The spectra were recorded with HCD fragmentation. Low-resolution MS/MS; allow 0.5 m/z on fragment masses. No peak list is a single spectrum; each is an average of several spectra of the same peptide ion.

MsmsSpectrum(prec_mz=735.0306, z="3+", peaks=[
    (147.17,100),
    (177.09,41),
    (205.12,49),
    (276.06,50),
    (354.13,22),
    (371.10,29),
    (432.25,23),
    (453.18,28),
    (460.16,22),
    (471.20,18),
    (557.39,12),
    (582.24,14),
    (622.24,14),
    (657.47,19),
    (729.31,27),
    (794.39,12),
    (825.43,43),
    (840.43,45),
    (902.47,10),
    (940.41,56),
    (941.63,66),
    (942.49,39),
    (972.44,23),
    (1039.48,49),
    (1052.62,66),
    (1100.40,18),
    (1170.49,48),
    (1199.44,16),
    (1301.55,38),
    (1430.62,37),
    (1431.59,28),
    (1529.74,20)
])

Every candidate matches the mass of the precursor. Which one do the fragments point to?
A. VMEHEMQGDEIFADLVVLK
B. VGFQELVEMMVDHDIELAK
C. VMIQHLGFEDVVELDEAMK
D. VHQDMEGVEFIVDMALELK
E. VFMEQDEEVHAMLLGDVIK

It's B: VGFQELVEMMVDHDIELAK.

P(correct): 99%
Interpreted peaks: 147.17: y1, 276.06: a3, 432.25: b4, 460.16: y4, 471.20: y8 2+, 729.31: parent-H2O 3+, 825.43: y7, 902.47: b8, 940.41: y8, 941.63: y16-H2O 2+, 1039.48: y9, 1052.62: y18 2+, 1170.49: y10, 1301.55: y11, 1430.62: y12, 1431.59: y12 M+1, 1529.74: y13